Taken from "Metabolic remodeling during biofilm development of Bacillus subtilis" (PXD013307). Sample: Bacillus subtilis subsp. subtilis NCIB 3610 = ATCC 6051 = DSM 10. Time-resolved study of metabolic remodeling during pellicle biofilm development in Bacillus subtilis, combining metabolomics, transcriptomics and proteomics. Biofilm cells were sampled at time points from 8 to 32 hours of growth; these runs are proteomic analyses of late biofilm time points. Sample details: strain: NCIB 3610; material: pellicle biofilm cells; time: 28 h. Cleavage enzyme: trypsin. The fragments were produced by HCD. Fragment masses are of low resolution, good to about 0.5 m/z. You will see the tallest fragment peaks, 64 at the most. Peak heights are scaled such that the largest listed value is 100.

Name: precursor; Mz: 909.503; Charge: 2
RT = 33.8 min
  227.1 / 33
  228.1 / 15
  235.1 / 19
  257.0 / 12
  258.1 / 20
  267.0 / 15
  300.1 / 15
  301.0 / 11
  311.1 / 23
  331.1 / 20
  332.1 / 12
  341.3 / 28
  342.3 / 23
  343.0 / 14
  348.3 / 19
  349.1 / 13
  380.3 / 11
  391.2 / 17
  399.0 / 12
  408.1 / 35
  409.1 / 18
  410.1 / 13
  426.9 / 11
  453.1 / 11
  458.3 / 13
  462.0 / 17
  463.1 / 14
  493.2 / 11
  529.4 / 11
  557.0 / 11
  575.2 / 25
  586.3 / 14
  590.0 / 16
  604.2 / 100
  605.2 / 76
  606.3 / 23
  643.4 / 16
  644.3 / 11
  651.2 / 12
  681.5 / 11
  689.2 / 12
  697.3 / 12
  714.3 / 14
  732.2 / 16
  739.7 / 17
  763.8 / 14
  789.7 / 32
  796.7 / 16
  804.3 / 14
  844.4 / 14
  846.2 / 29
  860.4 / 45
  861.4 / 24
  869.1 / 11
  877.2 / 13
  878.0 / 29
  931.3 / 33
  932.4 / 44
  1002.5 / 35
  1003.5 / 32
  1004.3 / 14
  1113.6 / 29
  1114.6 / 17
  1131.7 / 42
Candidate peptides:
* IINSM(ox)LQAAAGKPVNFK	almost certain
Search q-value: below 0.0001; Organism: Bacillus subtilis
Assignments: 408.1 = y3, 604.2 = y5, 732.2 = y6, 860.4 = y8, 931.3 = y9, 1002.5 = y10, 227.1 = b2, 341.3 = b3, 575.2 = b5, 586.3 = y5-H2O, 1113.6 = y11-NH3, 861.4 = y8+i, 1114.6 = y11-NH3+i